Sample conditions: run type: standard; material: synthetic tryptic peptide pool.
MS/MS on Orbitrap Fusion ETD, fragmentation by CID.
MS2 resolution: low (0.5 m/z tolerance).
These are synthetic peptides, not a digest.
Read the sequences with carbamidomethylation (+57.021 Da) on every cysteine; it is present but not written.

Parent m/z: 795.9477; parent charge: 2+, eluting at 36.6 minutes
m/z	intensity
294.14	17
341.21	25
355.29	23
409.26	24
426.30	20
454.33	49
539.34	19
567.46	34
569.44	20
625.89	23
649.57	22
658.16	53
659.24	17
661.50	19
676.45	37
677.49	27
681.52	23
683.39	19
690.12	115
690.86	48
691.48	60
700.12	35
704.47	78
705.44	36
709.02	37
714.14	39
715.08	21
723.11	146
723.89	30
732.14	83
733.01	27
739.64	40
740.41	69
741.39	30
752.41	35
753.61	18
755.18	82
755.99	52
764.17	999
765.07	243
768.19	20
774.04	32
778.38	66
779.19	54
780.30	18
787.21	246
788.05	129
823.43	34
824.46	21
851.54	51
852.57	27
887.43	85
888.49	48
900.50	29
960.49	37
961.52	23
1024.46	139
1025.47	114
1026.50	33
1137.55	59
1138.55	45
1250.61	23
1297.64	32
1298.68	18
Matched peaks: y2 (294.14); y5 (683.39); y6 (740.41); y7 (887.43); y8 (1024.46); y9 (1137.55); y10 (1250.61); y10^2 (625.89); y12^2 (690.12); b4 (341.21); b5 (454.33); b6 (567.46); b7 (704.47); b8 (851.54); b12 (1297.64); b13^2 (723.11); a5 (426.30); a7 (676.45); p-H2O^2 (787.21); b7+i (705.44); y6+i (741.39); b8+i (852.57); y7+i (888.49); y8+i (1025.47); y9+i (1138.55); b12+i (1298.68)
Sequences that fit: {"IVGALLHFGNM(ox)KFK": 0.99}
Modified residues: oxidation on M11; Monoisotopic mass: 1589.8752 Da; Explained intensity: 38%; Precursor neutral mass: 1589.881 Da; Order not fixed by the main ion series: I1-V2, G3-A4, N10-K12